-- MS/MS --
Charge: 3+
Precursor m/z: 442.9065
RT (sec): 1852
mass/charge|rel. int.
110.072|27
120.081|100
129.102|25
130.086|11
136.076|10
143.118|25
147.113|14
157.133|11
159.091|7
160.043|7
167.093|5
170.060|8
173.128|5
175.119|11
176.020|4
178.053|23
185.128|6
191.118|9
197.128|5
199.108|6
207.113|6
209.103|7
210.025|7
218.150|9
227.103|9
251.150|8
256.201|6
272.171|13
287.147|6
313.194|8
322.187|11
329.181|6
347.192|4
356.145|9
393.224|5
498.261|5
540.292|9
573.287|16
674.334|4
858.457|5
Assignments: {"Imm-H": 110.072, "Imm-F": 120.081, "y1-H2O": 129.102, "y1-NH3": 130.086, "y1": 147.113, "internal AL-CO": 157.133, "internal AL": 185.128, "a2": 191.118, "internal TP": 199.108, "internal HA": 209.103, "y2": 218.150, "internal PE": 227.103, "internal LH": 251.150, "y5++": 287.147, "internal ALH": 322.187, "y3-H2O": 329.181, "y3": 347.192, "internal PEE": 356.145, "internal ALHA": 393.224, "y9++": 498.261, "b5": 540.292, "y5": 573.287, "y6": 674.334, "y8": 858.457}
Candidate: FALHAITPEEAK (confidence 99%)
Elemental formula: C61H95N15O18; Theoretical neutral mass: 1325.6980 Da; Precursor mass error: -0.2 ppm; Intensity explained: 68%; Cleavages seen: 8 of 11; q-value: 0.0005; Precursor neutral mass: 1325.698 Da; Residues the ladder does not order: F1-L3, P8-E9

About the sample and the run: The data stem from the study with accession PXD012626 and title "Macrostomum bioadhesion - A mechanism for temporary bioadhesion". Source organism: Macrostomum lignano. Sample details: strain: DV1; material: adhesive footprints. Protease for the digest: trypsin. Instrument: Q Exactive; fragmentation: HCD.